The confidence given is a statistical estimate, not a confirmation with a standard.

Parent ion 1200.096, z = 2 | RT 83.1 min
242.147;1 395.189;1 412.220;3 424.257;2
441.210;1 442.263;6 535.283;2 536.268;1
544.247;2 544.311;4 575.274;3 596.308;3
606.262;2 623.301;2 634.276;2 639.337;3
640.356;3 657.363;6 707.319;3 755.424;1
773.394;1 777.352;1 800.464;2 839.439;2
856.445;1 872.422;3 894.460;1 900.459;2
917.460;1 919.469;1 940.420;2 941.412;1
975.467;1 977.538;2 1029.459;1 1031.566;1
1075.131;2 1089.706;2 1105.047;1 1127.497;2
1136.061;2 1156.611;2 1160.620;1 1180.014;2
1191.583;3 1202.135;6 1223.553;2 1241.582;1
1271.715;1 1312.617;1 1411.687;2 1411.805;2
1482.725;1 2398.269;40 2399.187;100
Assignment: LSQLTNPYAVALTSYAMANENK 0.90
Mods: none; Calculated monoisotopic mass: 2398.1839 Da; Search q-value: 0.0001; Source protein: Complement C3-H2 (Q9YIA8); Residues: 1162-1183
Ions assigned:
575.27	y5
777.35	y7
940.42	y8
1241.58	y11
1312.62	y12
1411.69	y13
1482.73	y14
442.26	b4
657.36	b6
917.46	b8
1271.72	b12
1223.55	y11-H2O
424.26	b4-H2O
639.34	b6-H2O
900.46	b8-NH3
1191.58	parent-NH3^2+
2399.19	parent

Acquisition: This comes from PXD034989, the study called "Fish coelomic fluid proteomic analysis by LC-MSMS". Protease used: trypsin. The spectra were recorded on timsTOF Pro.